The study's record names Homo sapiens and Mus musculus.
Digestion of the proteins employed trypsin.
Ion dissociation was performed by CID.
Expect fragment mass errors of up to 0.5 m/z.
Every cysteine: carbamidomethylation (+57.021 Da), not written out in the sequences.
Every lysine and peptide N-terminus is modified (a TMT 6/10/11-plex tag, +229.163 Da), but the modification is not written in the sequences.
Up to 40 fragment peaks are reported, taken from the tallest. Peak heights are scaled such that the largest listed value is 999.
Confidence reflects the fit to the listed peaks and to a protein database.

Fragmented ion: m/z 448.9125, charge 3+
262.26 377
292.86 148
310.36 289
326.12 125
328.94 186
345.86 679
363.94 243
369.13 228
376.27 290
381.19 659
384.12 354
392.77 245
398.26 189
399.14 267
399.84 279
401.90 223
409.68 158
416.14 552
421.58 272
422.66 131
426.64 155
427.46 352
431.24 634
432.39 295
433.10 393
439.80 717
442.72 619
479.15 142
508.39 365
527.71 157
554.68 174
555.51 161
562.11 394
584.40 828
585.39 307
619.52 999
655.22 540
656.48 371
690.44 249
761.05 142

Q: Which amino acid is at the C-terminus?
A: Arginine (R)

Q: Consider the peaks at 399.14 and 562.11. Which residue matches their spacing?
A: Delta = 162.97; match: tyrosine (Y) (residue mass 163.06).

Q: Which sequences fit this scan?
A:
- VSPAAAGYHSR (99%)

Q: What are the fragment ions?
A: 262.26 -> y2, 310.36 -> y5^2+, 345.86 -> y6^2+, 363.94 -> b6^2+, 381.19 -> y7^2+, 398.26 -> b2-18, 399.14 -> y3, 416.14 -> b2, 562.11 -> y4, 584.40 -> b4, 585.39 -> b4 M+1, 655.22 -> b5, 690.44 -> y6

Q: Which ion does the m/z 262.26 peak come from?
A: m/z 262.26 = y2; the last 2 residues (SR), charge 1+.

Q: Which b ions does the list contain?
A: b2, b4, b5 and b6.

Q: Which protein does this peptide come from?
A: TRAF-type zinc finger domain-containing protein 1 (Trafd1, Q3UDK1, Mus musculus), residues 550 to 560.

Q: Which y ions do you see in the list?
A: y2, y3, y4, y5, y6 and y7.